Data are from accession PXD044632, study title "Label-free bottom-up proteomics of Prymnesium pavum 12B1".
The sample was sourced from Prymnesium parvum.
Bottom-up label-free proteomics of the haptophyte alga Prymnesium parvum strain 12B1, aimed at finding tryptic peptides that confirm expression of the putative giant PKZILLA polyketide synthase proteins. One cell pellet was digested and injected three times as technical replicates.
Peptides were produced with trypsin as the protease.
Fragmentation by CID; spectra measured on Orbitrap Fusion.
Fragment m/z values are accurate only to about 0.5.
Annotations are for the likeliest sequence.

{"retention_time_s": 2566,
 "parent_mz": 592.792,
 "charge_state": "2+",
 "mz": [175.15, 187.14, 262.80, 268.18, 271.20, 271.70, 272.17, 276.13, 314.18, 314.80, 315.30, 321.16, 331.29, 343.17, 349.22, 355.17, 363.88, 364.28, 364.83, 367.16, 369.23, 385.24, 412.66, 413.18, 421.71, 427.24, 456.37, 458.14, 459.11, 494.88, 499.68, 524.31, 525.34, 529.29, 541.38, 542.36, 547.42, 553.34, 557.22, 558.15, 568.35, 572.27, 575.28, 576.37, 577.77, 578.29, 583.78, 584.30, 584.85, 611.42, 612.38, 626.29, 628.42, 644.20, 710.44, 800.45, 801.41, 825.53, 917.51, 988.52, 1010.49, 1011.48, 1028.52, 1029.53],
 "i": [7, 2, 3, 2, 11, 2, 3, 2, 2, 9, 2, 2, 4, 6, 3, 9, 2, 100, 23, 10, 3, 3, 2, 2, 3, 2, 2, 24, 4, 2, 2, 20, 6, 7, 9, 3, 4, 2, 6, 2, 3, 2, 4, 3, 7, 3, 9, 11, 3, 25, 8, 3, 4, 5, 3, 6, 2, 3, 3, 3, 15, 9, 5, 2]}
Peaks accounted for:
y1 +R	175.15
y2 +R	331.29
y4 +PI	541.38
y5 +S	628.42
y5^2	314.80
y6^2 +V	364.28
b3 +(pyro)-QAC(cam)	343.17
b4 +D	458.14
b5 +V	557.22
b6 +S	644.20
b9 +PIR	1010.49
y2-NH3	314.18
y3-NH3	427.24
y4-NH3	524.31
y5-NH3	611.42
y6-NH3	710.44
y6-H2O^2	355.17
y7-NH3	825.53
b6-H2O	626.29
precursor-H2O^2	583.78
b4 13C	459.11
y4-NH3 13C	525.34
y4 13C	542.36
b5 13C	558.15
y5-NH3 13C	612.38
b9 13C	1011.48
Potential peptides:
1. (pyro)-QAC(cam)DVSPIRR, secure
Mods: cyclisation to pyroglutamate on the N-terminus and carbamidomethylation on C3; Molecular formula: C48H81N17O16S; Explained intensity: 66%; From protein: Small ribosomal subunit protein uS7 domain-containing protein (AB1Y20_010443, A0AB34IPS4); Taxon: Prymnesium parvum; Neutral mass: 1183.569 Da; Stretches of unproven order: Q1-C3, P7-I8